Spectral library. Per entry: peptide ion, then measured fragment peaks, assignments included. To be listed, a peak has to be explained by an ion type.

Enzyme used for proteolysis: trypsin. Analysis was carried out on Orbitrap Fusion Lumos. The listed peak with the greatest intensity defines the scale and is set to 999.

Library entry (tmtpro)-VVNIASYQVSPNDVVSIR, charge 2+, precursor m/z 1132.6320
175.119 130 = y1; 305.214 225 = intact tag;
375.234 109 = y3; 376.287 460 = a1;
404.282 999 = b1; 503.351 516 = b2;
573.371 706 = y5; 617.393 665 = b3;
702.482 160 = a4; 730.477 456 = b4;
801.514 369 = b5; 888.544 178 = b6;
899.493 305 = y8; 986.524 336 = y9;
1033.596 105 = b7-H2O; 1085.592 177 = y10;
1124.123 199 = precursor-NH3++; 1179.668 182 = b8;
1213.651 131 = y11; 1278.731 138 = b9;
1365.764 84 = b10; 1366.770 97 = b10 isotope;
1376.712 130 = y12; 1377.718 179 = y12 isotope;
1463.747 247 = y13; 1464.748 294 = y13 isotope;
1534.782 310 = y14; 1535.786 518 = y14 isotope;
1761.911 165 = y16; 1860.990 128 = y17
Est. probability: 99%

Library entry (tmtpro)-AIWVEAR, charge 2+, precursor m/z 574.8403
175.119 436 = y1; 229.129 103 = y2-NH3;
246.155 999 = y2; 305.214 180 = intact tag;
348.257 72 = a1; 376.251 290 = b1;
489.335 534 = b2; 643.317 91 = y5-NH3;
647.418 88 = a3; 660.349 181 = y5;
675.415 549 = b3; 773.427 168 = y6;
774.483 344 = b4; 903.523 371 = b5
Est. probability: 99%

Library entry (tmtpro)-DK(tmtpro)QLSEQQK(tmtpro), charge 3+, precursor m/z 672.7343
305.214 416 = intact tag; 420.241 605 = b1;
451.320 999 = y1; 490.804 652 = b3++;
547.346 537 = b4++; 579.377 526 = y2;
590.859 253 = b5++; 655.384 464 = b6++;
667.064 407 = precursor-NH3+++; 707.436 408 = y3;
719.411 329 = b7++; 719.914 337 = b7++ isotope;
783.441 322 = b8++; 798.979 281 = y8++;
799.482 331 = y8++ isotope; 923.514 916 = y5;
1036.594 313 = y6
Est. probability: 99%

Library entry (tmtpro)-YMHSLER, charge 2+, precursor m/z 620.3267
110.071 297 = Imm-H; 175.119 999 = y1;
305.214 161 = intact tag; 403.203 626 = b4-H2O++;
412.208 930 = b4++; 440.282 172 = a1;
459.744 202 = b5-H2O++; 468.277 541 = b1;
504.276 267 = y4; 533.271 246 = b6++;
599.318 801 = b2; 611.322 325 = precursor-H2O++;
611.814 260 = precursor-NH3++; 624.309 325 = y5-NH3;
641.337 404 = y5; 708.383 175 = a3;
736.377 322 = b3; 772.377 413 = y6;
823.407 294 = b4
Est. probability: 99%